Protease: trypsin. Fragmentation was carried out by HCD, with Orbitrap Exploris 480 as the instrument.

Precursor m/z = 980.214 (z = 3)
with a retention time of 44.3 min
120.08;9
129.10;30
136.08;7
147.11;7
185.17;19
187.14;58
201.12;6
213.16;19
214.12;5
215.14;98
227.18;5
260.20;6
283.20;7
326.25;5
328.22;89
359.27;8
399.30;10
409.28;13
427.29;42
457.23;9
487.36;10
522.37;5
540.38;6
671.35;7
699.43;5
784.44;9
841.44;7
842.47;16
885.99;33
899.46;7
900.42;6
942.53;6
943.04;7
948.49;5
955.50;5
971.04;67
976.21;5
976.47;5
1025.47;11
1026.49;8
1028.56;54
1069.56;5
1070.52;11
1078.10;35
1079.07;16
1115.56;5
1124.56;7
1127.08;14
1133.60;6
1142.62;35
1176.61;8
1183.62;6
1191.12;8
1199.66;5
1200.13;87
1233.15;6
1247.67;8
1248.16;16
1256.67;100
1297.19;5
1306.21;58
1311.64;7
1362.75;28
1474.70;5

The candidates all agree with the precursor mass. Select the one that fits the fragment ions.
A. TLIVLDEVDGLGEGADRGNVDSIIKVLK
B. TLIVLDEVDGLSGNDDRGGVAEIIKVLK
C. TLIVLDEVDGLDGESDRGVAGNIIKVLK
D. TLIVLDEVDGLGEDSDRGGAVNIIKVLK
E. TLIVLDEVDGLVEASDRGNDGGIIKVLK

Option B: TLIVLDEVDGLSGNDDRGGVAEIIKVLK.

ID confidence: 0.99
Interpreted peaks:
y1-18 129.10
y1 147.11
int(IV-28) 185.17
a2 187.14
int(LS) 201.12
int(IV) 213.16
int(GGV) 214.12
b2 215.14
int(LI) 227.18
y2 260.20
int(LIV) 326.25
b3 328.22
y3 359.27
a4 399.30
b4-18 409.28
b4 427.29
int(VLDE) 457.23
y4 487.36
b5-18 522.37
b5 540.38
y13^2+ 699.43
b7 784.44
y16^2+ 842.47
y17^2+ 885.99
y18^2+ 942.53
y19^2+ 971.04
y20^2+ 1028.56
y21^2+ 1078.10
y22-18^2+ 1133.60
y22^2+ 1142.62
y23-18^2+ 1191.12
y23^2+ 1200.13
y24-18^2+ 1247.67
y24-17^2+ 1248.16
y24^2+ 1256.67
y25-18^2+ 1297.19
y25^2+ 1306.21
y26^2+ 1362.75